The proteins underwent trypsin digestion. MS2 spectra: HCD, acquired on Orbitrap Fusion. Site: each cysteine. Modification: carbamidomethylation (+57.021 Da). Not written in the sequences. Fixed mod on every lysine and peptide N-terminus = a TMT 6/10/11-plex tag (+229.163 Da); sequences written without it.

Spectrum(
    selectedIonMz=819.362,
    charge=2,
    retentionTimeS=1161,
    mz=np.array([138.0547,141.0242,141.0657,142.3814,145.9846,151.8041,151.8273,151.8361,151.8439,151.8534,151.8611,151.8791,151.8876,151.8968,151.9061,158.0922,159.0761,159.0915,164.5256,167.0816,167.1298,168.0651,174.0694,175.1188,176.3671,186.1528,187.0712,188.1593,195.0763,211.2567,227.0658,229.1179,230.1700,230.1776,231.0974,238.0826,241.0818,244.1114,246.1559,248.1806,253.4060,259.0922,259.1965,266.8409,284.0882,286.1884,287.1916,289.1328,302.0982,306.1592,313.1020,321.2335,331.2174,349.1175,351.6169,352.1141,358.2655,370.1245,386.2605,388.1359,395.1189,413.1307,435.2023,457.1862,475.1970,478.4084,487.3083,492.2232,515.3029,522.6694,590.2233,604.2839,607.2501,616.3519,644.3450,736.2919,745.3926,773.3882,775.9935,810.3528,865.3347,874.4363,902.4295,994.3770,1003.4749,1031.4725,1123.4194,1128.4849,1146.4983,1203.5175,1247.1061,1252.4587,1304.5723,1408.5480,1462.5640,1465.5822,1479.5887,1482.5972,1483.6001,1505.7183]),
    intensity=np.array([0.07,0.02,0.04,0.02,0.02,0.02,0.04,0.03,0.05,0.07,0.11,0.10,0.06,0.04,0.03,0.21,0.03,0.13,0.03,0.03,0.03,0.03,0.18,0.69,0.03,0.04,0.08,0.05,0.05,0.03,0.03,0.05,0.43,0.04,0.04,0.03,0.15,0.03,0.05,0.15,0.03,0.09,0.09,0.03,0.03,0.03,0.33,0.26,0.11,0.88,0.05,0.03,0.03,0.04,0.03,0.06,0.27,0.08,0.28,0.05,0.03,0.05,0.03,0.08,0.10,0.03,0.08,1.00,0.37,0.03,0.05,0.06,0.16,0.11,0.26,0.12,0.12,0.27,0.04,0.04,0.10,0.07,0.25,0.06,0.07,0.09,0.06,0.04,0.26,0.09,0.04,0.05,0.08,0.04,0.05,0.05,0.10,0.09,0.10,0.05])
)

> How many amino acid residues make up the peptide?
Peptide length = 12 residues.

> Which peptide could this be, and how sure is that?
GVEEEEEDGEMR
Est. probability: 99%

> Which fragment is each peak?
{"492.2232": "y4", "306.1592": "y2", "175.1188": "y1", "230.1700": "cleaved tag", "515.3029": "b3", "287.1916": "b1", "386.2605": "b2", "358.2655": "a2", "773.3882": "b5", "1146.4983": "b8", "644.3450": "b4", "289.1328": "y2-NH3", "902.4295": "b6", "158.0922": "y1-NH3", "607.2501": "y5", "241.0818": "int. EE-H2O", "745.3926": "a5", "736.2919": "y6", "302.0982": "int. EDG", "616.3519": "a4", "865.3347": "y7", "475.1970": "y4-NH3", "1031.4725": "b7", "1203.5175": "b9", "259.1965": "a1", "259.0922": "int. EE", "370.1245": "int. EEE-H2O", "487.3083": "a3", "187.0712": "int. GE", "874.4363": "a6", "1003.4749": "a7", "1123.4194": "y9", "994.3770": "y8", "590.2233": "y5-NH3", "1252.4587": "y10", "388.1359": "int. EEE", "229.1179": "int. VE", "231.0974": "int. EE-CO", "1128.4849": "b8-H2O", "810.3528": "prec-H2O 2+", "435.2023": "y3", "159.0761": "int. GE-CO", "284.0882": "int. EDG-H2O"}

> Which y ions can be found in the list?
y1, y2, y3, y4, y5, y6, y7, y8, y9 and y10.

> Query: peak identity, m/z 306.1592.
m/z 306.1592 is labelled y2, which refers to the last 2 residues (MR), charge 1+.